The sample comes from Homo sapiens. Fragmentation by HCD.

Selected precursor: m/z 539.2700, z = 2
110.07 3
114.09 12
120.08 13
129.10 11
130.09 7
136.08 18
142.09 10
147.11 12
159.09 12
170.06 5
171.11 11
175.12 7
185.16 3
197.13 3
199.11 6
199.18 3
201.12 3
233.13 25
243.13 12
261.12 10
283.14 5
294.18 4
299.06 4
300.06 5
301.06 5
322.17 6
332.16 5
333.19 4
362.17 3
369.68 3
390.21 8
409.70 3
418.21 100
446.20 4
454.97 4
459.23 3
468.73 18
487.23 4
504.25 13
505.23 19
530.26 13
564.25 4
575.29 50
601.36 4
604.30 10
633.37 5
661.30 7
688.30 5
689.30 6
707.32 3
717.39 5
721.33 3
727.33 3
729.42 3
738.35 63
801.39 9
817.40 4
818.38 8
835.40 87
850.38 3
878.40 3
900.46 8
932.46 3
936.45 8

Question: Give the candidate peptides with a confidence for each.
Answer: {"[Acetyl]-VTPYANGWK": "99%"}

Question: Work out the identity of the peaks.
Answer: 114.09 [a1], 129.10 [y1-H2O], 130.09 [y1-NH3], 136.08 [Imm-Y], 142.09 [b1], 147.11 [y1], 159.09 [Imm-W], 171.11 [int TP-CO], 199.11 [int TP], 233.13 [int PY-CO], 243.13 [b2], 261.12 [int PY], 322.17 [b3-H2O], 332.16 [int PYA], 333.19 [y2], 362.17 [int TPY], 369.68 [y6 2+], 390.21 [y3], 409.70 [y7-NH3 2+], 418.21 [y7 2+], 446.20 [int PYAN], 468.73 [y8 2+], 487.23 [y4-NH3], 504.25 [y4], 530.26 [precursor-H2O 2+], 575.29 [y5], 689.30 [int PYANGW], 721.33 [y6-NH3], 727.33 [b7-H2O], 738.35 [y6], 818.38 [y7-NH3], 835.40 [y7], 936.45 [y8]

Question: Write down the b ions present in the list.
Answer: b1 and b2.

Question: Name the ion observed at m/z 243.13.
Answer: The m/z 243.13 peak is b2, meaning the first 2 residues (VT), charge 1+.